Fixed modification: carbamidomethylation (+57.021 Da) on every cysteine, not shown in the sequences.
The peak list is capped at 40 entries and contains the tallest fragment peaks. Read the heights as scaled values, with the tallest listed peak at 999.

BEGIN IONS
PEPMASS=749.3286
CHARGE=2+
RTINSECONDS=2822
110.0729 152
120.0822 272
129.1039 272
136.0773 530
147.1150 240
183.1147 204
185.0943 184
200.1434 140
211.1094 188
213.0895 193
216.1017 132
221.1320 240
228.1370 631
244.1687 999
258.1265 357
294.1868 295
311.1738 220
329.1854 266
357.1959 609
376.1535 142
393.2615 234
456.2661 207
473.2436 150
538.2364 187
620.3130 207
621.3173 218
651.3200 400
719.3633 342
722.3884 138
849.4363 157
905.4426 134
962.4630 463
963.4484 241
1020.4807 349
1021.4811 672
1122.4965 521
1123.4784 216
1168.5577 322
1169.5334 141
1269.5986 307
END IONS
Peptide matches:
1. DPYCGWCVVEGR 90%
Mods: only the fixed ones; Elemental formula: C64H92N18O20S2; Theoretical neutral mass: 1496.6177 Da; Matched intensity: 21%; Backbone bonds with an ion: 5 of 11; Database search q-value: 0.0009; Termini: one end was not made by the enzyme; Residues whose order the peaks leave open: D1-P2, C7-R12
Assigned peaks: immonium Y = 136.0773, y9 = 1122.4965, y8 = 962.4630, y6 = 719.3633, b2 = 213.0895, a2 = 185.0943, b3 = 376.1535, y7 = 905.4426

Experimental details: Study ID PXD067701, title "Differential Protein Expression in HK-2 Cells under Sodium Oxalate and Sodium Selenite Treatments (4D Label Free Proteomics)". Biological source: Homo sapiens. Experimental condition: strain: HK-2; material: cells; treatment: sodium oxalate. Digested with trypsin. MS2 spectra: HCD, acquired on Q Exactive.